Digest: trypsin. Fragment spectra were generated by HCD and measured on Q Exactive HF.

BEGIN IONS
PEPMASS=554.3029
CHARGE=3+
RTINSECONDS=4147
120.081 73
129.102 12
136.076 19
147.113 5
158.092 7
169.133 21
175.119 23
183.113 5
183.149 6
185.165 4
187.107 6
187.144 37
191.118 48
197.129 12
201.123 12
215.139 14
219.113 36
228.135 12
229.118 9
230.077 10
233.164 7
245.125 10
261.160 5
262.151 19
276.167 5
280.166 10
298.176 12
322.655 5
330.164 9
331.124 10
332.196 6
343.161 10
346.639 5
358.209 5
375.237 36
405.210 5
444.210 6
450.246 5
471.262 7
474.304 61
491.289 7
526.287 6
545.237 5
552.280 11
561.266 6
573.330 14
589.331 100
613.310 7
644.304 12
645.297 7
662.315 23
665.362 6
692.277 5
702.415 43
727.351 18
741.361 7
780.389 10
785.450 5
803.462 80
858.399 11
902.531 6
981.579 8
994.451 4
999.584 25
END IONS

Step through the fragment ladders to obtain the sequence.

With a charge of 3+, the precursor at m/z 554.3029 amounts to 1659.887 Da as a neutral molecule.

Beginning at water plus a proton (19.018), read the y ions from the C-terminus:
y1 175.119: +156.101 = R
y2 262.151: +87.032 = S
y3 375.237: +113.086 = L/I
y4 474.304: +99.067 = V
y5 589.331: +115.027 = D
y6 702.415: +113.084 = L/I
y7 803.462: +101.047 = T
y8 902.531: +99.069 = V
y9 999.584: +97.053 = P
From the final y ion to the whole peptide (MH+): 661.31 = a gap of unknown composition

In the b series, reading runs from the N-terminus and begins at a proton (1.007):
b2 219.113: +218.106 = possibly A + F
b3 332.196: +113.083 = L/I
b5 561.266: +229.070 = possibly D + N
b6 662.315: +101.049 = T

That gives [218.106]L[229.070]TPVTLDVLSR; these steps do not settle the rest. Leu and Ile weigh the same, so both are written L.

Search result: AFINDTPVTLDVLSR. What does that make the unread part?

AF weighs 218.106, for the gap of 218.106.
ND weighs 229.070, for the gap of 229.070.
Whole peptide: calculated 1659.883 Da, measured 1659.887.

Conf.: 99%
Marked peaks: 589.331 (y5) | 803.462 (y7) | 120.081 (imm. F) | 474.304 (y4) | 191.118 (a2) | 702.415 (y6) | 187.144 (int TL-CO) | 375.237 (y3) | 219.113 (b2) | 999.584 (y9) | 175.119 (y1) | 662.315 (b6) | 169.133 (int PV-CO) | 262.151 (y2) | 215.139 (int TL) | 197.129 (int PV) | 644.304 (b6-H2O) | 228.135 (int IN) | 298.176 (int TPV) | 201.123 (int VT) | 331.124 (int NDT) | 245.125 (y2-NH3) | 230.077 (int ND) | 343.161 (int IND) | 280.166 (int TPV-H2O) | 330.164 (int TLD) | 229.118 (int LD) | 981.579 (y9-H2O) | 741.361 (b7-H2O) | 491.289 (y9-H2O++) | 158.092 (y1-NH3) | 233.164 (int FI-CO) | 444.210 (int INDT) | 561.266 (b5) | 526.287 (int PVTLD) | 332.196 (b3) | 902.531 (y8) | 358.209 (y3-NH3) | 183.113 (int VT-H2O) | 261.160 (int FI) | 785.450 (y7-H2O)